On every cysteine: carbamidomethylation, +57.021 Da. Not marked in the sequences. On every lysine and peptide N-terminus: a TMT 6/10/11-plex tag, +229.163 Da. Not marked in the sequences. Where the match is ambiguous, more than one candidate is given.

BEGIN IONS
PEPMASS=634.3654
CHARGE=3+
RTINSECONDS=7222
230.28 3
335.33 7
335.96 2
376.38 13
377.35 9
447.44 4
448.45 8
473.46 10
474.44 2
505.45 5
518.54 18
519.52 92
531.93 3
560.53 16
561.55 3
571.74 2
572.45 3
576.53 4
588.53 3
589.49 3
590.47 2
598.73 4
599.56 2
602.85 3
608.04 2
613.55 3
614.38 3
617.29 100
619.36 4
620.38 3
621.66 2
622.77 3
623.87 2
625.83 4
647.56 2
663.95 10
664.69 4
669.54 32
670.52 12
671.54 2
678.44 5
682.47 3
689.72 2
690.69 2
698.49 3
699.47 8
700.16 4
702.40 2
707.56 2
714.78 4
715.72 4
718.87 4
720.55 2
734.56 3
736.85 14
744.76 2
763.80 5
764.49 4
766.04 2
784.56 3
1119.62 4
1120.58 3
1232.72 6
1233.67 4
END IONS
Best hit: SMEGSIEVGIPVPK
Conf.: 0.90
Mods: only the fixed ones
Matched intensity: 44%
Bond coverage: 7 of 13
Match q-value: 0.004
Protein: Methylcrotonoyl-CoA carboxylase subunit alpha, mitochondrial (Mccc1, Q99MR8)
Observed mass: 1900.074 Da
Peptide ends: one end was not made by the enzyme
Stretches of unproven order: S1-M2, E3-V8
Peak assignments: y4(2+) 335.33 | y1 376.38 | b2 448.45 | y2 473.46 | y2 iso1 474.44 | b8(2+) 531.93 | b9(2+) 560.53 | y3 572.45 | b10(2+) 617.29 | y4 669.54 | y4 iso1 670.52 | b9 1119.62 | b9 iso1 1120.58 | b10 1232.72 | b10 iso1 1233.67

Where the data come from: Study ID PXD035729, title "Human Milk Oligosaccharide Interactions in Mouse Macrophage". Sample organism: Mus musculus. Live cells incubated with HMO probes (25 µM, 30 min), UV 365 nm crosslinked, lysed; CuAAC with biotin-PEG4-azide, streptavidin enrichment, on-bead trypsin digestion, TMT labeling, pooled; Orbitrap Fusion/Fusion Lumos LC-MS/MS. The sample: strain: RAW 264.7; material: macrophage cells; extract: streptavidin enrichment of probe-crosslinked proteins. Digest: trypsin. MS/MS fragmentation: CID. MS2 resolution: low (0.5 m/z tolerance).